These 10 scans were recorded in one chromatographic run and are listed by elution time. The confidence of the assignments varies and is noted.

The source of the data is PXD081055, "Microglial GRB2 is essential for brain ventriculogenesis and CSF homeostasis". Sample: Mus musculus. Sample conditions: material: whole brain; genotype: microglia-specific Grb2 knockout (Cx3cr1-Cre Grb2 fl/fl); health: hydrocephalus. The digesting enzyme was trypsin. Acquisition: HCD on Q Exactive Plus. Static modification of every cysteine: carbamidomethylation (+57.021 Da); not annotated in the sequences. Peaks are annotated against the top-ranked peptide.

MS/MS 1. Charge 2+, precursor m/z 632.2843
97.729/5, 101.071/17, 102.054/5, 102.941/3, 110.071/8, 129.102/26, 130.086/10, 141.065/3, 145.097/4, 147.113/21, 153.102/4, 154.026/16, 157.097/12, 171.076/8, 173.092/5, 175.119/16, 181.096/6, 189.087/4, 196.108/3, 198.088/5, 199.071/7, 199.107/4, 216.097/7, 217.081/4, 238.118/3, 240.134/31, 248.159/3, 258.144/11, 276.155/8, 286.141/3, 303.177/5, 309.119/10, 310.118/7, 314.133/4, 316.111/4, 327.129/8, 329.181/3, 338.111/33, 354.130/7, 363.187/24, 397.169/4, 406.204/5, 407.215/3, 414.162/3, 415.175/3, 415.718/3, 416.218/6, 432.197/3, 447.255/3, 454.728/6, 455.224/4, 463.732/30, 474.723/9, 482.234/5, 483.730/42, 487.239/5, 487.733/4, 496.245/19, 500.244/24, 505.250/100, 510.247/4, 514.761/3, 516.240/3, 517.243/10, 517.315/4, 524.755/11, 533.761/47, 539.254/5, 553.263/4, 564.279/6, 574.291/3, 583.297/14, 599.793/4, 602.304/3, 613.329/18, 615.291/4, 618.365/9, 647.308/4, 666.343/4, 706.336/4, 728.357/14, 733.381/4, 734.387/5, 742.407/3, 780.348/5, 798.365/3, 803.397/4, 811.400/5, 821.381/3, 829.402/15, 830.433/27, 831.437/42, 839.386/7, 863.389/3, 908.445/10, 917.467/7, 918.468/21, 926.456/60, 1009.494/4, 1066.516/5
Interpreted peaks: -
Sequences that fit: unidentified
Neutral mass: 1262.554 Da

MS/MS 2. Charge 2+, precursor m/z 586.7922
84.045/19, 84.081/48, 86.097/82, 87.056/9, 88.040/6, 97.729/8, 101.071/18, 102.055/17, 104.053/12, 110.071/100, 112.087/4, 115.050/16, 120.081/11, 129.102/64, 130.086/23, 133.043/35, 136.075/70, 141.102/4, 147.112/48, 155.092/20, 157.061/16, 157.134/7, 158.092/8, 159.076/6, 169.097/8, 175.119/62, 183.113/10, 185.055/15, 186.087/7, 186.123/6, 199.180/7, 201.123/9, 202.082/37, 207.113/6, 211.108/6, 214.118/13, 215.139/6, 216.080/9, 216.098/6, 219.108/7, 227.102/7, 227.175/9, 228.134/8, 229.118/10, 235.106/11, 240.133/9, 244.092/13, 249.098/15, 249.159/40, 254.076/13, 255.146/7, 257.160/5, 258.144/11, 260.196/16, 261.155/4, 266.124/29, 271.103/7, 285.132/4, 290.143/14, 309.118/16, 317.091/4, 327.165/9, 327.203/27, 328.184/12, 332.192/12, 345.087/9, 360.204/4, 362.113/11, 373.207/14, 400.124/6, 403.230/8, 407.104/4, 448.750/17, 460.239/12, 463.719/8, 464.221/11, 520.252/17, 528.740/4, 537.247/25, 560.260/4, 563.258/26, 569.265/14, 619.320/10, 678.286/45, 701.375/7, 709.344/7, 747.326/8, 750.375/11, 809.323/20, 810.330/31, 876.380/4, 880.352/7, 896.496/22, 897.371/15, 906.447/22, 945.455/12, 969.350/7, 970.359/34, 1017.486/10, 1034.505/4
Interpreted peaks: 84.045 (imm(E-H2O)), 84.081 (imm(K-NH3)), 86.097 (imm(L/I)), 87.056 (imm(N)), 88.040 (imm(D)), 101.071 (imm(Q)), 102.055 (imm(E)), 129.102 (y_1-H2O), 130.086 (y_1-NH3), 147.112 (y_1), 211.108 (b_2-NH3), 228.134 (b_2), 258.144 (y_2-H2O), 373.207 (y_3), 460.239 (y_4), 464.221 (y_8-H2O^2), 701.375 (y_6), 945.455 (y_8)
Sequences that fit:
1) LNDELQSPEK - more likely than not, 65%
Neutral mass: 1171.570 Da
Likely co-fragmented peptide: SNCMDCLDR, 2+, precursor 585.72. Ions: 175.119 (y_1), 202.082 (b_2), 290.143 (y_2), 362.113 (b_3), 403.230 (y_3), 563.258 (y_4), 678.286 (y_5), 809.323 (y_6), 969.350 (y_7)

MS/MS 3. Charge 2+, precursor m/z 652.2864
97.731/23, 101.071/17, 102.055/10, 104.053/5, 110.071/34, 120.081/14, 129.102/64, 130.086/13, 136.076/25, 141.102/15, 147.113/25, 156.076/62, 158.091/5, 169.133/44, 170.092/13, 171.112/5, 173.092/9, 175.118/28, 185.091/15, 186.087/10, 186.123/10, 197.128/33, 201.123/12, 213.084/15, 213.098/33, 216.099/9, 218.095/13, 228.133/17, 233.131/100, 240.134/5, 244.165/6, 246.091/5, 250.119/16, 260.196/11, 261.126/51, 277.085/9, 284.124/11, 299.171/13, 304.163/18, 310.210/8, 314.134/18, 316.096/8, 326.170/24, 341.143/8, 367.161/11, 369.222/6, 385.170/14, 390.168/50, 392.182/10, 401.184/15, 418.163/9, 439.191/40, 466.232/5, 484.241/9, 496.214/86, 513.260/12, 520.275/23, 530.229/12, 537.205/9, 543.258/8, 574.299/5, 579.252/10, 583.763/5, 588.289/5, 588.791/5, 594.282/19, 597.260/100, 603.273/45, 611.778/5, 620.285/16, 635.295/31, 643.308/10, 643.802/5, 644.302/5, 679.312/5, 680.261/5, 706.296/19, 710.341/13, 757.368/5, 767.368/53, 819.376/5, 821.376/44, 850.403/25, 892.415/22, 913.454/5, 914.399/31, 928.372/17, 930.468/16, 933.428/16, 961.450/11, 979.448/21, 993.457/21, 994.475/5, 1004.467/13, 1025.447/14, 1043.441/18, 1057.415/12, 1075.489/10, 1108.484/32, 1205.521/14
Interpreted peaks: 102.055 (imm(E)), 104.053 (imm(M)), 120.081 (imm(F)), 158.091 (y_1-NH3), 175.118 (y_1), 197.128 (b_2-CH4SO), 233.131 (a_2), 261.126 (b_2), 326.170 (b_3-CH4SO), 390.168 (b_3), 620.285 (p-CH4SO^2), 821.376 (b_7-CH4SO), 914.399 (y_7), 1043.441 (y_8)
Sequences that fit:
1) M(+15.99)LENFFSEDR - highly likely, 90%
PTMs: oxidation on M1
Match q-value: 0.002
Neutral mass: 1302.558 Da
Likely co-fragmented peptide: INAANIATDDER, 2+, precursor 651.82. Ions: 228.133 (b_2), 299.171 (b_3), 304.163 (y_2), 706.296 (y_6), 933.428 (y_8), 1004.467 (y_9)

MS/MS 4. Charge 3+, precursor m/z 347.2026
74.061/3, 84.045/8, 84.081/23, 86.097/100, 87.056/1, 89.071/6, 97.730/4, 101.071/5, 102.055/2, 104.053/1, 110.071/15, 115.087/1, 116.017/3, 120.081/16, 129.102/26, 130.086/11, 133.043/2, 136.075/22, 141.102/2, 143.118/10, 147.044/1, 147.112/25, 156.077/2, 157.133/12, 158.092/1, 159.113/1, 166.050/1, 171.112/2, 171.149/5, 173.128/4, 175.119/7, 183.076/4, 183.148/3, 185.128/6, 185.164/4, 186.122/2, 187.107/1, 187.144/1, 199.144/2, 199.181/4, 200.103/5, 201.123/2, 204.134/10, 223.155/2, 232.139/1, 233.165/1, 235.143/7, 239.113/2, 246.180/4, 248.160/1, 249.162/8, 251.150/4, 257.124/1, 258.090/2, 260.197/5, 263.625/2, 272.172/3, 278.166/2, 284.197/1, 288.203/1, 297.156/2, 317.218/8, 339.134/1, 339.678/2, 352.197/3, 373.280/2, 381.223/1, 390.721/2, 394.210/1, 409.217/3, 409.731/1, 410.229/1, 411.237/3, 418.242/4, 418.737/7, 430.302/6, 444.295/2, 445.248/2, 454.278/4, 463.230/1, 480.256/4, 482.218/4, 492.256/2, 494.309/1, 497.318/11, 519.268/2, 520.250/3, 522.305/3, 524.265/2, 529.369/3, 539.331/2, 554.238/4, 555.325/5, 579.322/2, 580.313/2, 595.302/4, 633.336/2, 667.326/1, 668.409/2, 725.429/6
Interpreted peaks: -
Sequences that fit: no confident match
Neutral mass: 1038.586 Da

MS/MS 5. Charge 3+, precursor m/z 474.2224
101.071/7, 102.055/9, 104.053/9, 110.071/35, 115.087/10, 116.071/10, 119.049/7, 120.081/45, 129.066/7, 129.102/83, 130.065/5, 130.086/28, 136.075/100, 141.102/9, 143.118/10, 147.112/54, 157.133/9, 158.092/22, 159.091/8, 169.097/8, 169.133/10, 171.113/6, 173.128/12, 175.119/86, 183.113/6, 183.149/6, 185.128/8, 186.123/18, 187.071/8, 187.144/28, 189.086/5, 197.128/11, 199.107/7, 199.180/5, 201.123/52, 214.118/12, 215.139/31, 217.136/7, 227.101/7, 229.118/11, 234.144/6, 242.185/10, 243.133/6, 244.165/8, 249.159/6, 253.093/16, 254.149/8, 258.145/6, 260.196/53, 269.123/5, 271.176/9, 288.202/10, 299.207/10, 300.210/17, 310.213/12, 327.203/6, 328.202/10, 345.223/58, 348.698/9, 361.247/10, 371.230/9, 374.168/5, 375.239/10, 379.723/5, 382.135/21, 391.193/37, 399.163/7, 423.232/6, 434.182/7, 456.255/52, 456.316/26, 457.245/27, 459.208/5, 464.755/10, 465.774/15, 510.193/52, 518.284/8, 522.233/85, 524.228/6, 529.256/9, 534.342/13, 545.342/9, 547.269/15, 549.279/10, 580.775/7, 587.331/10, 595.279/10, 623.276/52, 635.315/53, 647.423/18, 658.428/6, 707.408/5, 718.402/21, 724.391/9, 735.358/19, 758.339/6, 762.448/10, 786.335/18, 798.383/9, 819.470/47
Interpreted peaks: 101.071 (imm(Q)), 102.055 (imm(E)), 104.053 (imm(M)), 110.071 (imm(H)), 136.075 (imm(Y)), 158.092 (y_1-NH3), 175.119 (y_1), 253.093 (b_2), 374.168 (y_3-NH3), 382.135 (b_3), 391.193 (y_3), 510.193 (b_4), 522.233 (y_4), 595.279 (a_5), 623.276 (b_5), 635.315 (y_5), 786.335 (b_6), 798.383 (y_6)
Sequences that fit:
1) DHEQLYIMSER - almost certain, 99%
PTMs: none
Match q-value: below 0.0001
Neutral mass: 1419.645 Da

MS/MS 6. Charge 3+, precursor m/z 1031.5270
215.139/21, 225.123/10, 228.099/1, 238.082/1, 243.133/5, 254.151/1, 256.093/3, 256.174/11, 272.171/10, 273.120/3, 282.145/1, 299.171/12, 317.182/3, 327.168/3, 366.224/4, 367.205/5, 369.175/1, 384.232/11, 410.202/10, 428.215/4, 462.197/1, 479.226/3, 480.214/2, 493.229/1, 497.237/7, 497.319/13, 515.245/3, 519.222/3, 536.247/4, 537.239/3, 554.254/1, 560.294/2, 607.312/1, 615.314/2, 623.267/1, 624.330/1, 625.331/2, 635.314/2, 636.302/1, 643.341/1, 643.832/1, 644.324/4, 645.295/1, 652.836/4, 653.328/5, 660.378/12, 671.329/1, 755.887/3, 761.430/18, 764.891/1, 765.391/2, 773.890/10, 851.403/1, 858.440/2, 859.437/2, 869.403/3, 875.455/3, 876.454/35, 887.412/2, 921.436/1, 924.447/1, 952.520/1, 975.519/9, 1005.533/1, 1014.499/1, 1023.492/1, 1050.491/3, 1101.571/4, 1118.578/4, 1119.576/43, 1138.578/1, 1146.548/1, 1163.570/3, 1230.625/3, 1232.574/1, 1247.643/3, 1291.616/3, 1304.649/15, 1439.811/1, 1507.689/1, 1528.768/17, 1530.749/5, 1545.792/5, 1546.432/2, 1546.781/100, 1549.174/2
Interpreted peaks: -
Sequences that fit: no peptide assigned
Neutral mass: 3091.559 Da

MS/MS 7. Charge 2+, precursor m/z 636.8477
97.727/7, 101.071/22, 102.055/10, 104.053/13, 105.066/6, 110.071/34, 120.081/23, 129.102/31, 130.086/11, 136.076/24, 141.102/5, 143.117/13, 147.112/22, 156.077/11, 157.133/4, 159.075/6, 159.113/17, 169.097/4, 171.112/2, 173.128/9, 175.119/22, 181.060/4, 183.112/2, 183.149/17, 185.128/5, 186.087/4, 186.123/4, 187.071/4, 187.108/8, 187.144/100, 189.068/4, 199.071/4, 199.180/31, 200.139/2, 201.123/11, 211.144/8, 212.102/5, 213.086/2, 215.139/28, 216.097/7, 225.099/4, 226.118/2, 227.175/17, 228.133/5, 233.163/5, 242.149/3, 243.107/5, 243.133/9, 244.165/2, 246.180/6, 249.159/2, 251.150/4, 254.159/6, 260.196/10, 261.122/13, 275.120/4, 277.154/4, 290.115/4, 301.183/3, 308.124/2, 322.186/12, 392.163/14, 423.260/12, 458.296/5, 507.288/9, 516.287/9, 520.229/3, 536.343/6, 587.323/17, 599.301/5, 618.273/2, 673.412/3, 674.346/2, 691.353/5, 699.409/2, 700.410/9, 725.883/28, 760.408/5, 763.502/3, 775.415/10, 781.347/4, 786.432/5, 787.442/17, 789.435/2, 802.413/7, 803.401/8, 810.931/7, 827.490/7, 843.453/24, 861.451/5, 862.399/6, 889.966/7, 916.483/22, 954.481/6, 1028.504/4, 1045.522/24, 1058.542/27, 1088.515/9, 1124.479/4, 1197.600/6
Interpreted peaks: 101.071 (imm(Q)), 129.102 (y_1-H2O), 130.086 (y_1-NH3), 136.076 (imm(Y)), 147.112 (y_1), 187.144 (a_2), 215.139 (b_2), 260.196 (y_2), 290.115 (int GSY-H2O), 308.124 (int GSY), 423.260 (y_3), 536.343 (y_4), 699.409 (y_5), 786.432 (y_6), 843.453 (y_7), 954.481 (y_8-NH3), 1058.542 (y_9)
Sequences that fit:
1) TLSQGSYLYLK - almost certain, 99%
PTMs: none
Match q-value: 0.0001
Neutral mass: 1271.681 Da

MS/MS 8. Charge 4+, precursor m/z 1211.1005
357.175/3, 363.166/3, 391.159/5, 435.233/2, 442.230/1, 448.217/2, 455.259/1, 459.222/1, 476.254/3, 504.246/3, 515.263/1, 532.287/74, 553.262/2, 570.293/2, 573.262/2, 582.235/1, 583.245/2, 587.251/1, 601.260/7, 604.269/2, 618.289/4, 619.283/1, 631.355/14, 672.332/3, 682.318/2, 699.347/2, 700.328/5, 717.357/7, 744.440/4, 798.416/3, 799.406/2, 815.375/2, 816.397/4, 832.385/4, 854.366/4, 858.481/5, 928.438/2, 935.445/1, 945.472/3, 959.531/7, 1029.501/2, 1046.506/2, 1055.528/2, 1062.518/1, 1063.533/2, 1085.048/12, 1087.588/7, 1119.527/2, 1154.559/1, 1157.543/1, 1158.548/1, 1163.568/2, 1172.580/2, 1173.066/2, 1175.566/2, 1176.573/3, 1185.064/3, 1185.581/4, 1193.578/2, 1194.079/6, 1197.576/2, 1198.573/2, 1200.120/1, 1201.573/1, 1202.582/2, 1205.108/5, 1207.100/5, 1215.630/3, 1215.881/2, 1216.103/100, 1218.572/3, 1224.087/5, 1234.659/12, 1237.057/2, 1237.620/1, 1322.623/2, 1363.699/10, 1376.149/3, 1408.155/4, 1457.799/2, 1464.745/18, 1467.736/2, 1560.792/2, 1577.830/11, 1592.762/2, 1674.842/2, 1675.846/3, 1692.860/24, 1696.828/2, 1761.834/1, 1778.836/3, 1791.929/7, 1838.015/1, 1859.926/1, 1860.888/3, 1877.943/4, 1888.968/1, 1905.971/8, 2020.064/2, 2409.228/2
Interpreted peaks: -
Sequences that fit: unidentified
Neutral mass: 4840.373 Da

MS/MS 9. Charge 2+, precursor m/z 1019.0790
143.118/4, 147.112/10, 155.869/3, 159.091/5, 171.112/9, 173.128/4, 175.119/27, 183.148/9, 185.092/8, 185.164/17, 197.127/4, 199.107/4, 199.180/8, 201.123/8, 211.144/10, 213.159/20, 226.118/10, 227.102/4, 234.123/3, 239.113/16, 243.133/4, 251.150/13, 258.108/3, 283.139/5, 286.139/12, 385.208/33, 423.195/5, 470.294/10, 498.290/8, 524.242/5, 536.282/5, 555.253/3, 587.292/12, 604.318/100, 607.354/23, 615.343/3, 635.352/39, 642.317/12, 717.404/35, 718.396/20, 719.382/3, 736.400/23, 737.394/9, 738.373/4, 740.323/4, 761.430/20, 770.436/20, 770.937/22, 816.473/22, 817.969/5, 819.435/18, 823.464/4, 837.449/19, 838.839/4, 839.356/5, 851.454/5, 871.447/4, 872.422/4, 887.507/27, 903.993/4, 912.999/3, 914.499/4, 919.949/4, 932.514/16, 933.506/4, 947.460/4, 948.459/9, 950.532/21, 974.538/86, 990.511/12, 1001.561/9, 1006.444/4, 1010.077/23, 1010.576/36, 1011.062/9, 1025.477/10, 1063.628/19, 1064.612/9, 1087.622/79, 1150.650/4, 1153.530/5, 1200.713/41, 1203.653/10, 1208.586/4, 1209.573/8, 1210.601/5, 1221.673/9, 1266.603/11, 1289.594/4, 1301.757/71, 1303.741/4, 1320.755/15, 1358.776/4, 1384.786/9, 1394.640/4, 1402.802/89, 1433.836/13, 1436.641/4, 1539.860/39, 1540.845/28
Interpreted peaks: 143.118 (int LG-CO), 171.112 (int LG), 173.128 (int LS-CO), 175.119 (y_1), 183.148 (int IP-CO), 185.164 (a_2), 201.123 (int LS), 211.144 (int IP), 213.159 (b_2), 239.113 (int HT), 251.150 (int IH), 283.139 (int PNA), 286.139 (int LGD), 385.208 (b_4), 423.195 (int GDIH), 470.294 (a_5), 498.290 (b_5), 587.292 (y_5-NH3), 604.318 (y_5), 607.354 (a_6), 635.352 (b_6), 717.404 (y_6), 718.396 (b_7-H2O), 736.400 (b_7), 761.430 (y_14-H2O^2), 770.436 (y_14^2), 770.937 (y_14^2 isotope), 816.473 (y_7), 817.969 (y_15-H2O^2), 819.435 (b_8-H2O), 837.449 (b_8), 887.507 (y_8), 903.993 (y_17-H2O^2), 912.999 (y_17^2), 932.514 (b_9-H2O), 950.532 (b_9), 974.538 (y_9), 1010.077 (p-H2O^2), 1010.576 (p-NH3^2), 1063.628 (b_10), 1087.622 (y_10), 1150.650 (b_11), 1200.713 (y_11), 1203.653 (b_12-H2O), 1221.673 (b_12), 1301.757 (y_12), 1320.755 (b_13), 1384.786 (y_13-H2O), 1402.802 (y_13), 1433.836 (b_14), 1539.860 (y_14)
Sequences that fit:
1) VLGDIHTTLLSAVIPNAFR - almost certain, 99%
PTMs: none
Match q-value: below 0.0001
Neutral mass: 2036.143 Da

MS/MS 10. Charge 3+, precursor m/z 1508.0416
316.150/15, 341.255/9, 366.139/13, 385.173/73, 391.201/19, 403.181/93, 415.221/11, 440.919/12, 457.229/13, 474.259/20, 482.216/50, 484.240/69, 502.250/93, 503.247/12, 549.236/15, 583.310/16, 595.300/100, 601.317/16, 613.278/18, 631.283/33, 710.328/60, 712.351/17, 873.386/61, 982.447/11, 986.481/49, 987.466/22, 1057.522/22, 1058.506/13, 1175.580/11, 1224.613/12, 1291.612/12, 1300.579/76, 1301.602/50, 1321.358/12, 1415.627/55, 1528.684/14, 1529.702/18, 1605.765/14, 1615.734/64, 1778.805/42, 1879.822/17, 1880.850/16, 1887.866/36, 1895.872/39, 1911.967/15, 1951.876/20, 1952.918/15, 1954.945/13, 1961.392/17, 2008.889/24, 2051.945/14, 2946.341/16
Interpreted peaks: -
Sequences that fit: none found
Neutral mass: 4521.103 Da